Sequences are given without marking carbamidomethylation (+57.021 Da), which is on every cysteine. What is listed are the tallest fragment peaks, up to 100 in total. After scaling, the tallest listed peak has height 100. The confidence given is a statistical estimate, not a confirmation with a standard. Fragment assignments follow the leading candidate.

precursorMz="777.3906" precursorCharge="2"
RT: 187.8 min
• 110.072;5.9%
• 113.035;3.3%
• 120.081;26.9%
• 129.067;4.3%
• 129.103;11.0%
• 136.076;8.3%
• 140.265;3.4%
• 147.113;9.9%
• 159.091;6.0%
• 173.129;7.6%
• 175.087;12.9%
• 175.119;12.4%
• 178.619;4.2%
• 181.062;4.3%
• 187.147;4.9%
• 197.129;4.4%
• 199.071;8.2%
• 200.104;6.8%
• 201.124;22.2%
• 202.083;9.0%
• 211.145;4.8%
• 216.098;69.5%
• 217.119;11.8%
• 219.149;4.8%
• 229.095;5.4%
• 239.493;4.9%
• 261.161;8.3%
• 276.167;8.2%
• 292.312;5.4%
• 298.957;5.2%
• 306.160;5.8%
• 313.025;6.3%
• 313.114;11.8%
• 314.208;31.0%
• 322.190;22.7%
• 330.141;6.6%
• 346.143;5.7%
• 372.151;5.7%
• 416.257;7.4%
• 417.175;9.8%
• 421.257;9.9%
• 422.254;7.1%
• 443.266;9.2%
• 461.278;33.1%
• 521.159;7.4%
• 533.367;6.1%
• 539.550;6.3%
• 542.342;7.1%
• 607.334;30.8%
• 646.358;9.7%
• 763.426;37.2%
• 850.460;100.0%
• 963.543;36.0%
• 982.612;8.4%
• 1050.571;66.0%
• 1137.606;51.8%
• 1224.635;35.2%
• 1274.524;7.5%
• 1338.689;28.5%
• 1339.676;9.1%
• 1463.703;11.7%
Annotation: 175.119 y_1 | 322.190 y_2 | 421.257 y_3 | 607.334 y_4 | 763.426 y_6 | 850.460 y_7 | 963.543 y_8 | 1050.571 y_9 | 1137.606 y_10 | 1224.635 y_11 | 1338.689 y_12 | 216.098 b_2 | 330.141 b_3 | 417.175 b_4 | 199.071 b_2-NH3 | 313.114 b_3-NH3 | 173.129 int. SI-CO | 201.124 int. SI | 202.083 int. NS | 229.095 int. NN | 120.081 immonium F | 159.091 immonium W
Ranking:
1. TNNSSSISGVWVFR | very strong, 99%
Modified residues: none
Monoisotopic mass: 1552.7634 Da
Source protein: Elongation factor 1-gamma (EEF1G, P26641)
Location: 365-378
Measured neutral mass: 1552.767 Da

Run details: Species of origin: Homo sapiens. Sample conditions: strain: HEK293T; material: cells; method: Q Exactive, data-dependent MS/MS. Note that fragmentation was by HCD.